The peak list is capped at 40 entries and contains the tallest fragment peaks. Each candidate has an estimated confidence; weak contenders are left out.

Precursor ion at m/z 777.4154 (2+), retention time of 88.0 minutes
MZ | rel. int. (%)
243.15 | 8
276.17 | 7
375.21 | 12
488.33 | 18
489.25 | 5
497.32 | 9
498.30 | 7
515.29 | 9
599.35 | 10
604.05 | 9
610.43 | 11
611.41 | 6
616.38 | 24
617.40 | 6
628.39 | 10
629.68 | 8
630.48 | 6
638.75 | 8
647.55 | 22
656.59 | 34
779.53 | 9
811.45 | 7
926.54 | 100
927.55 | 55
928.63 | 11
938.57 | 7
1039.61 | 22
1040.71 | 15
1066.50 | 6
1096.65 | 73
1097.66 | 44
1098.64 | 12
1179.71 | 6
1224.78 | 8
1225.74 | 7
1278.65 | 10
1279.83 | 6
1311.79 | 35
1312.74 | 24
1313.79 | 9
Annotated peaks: {"276.17": "y2", "375.21": "y3", "488.33": "y4", "616.38": "y5", "779.53": "y6", "926.54": "y7", "1039.61": "y8", "1096.65": "y9", "1224.78": "y10", "1311.79": "y11", "656.59": "y11++", "243.15": "b2", "515.29": "b5", "628.39": "b6", "938.57": "b8", "1066.50": "b9", "1179.71": "b10", "1278.65": "b11", "599.35": "y5-NH3", "604.05": "y10-H2O++", "647.55": "y11-H2O++", "497.32": "b5-H2O", "610.43": "b6-H2O", "489.25": "y4 13C", "617.40": "y5 13C", "927.55": "y7 13C", "1040.71": "y8 13C", "1097.66": "y9 13C", "1225.74": "y10 13C", "1279.83": "b11 13C", "1312.74": "y11 13C"}
ID: IESQGLFYQLVEK
P(correct): 99%
Formula: C72H112N16O22; Precursor mass error: +1.6 ppm; Explained intensity: 89%; Bonds covered: 10 of 12; Source protein: transketolase (tktA, Q600M4); Location: 202-214; Observed mass: 1552.816 Da; Order not shown by the fragments: I1-E2, E12-K13

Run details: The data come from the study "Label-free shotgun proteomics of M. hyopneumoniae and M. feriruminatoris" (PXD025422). The study's record names Mesomycoplasma hyopneumoniae 232 and Mycoplasma feriruminatoris. Conditions of this sample: strain: 232; material: cells; medium: Hayflick medium without glucose with 0.5% sodium pyruvate; time: 48 h growth. Enzyme: trypsin. Run on LTQ Orbitrap Velos, fragmented with CID. Fragment tolerance: 0.5 m/z.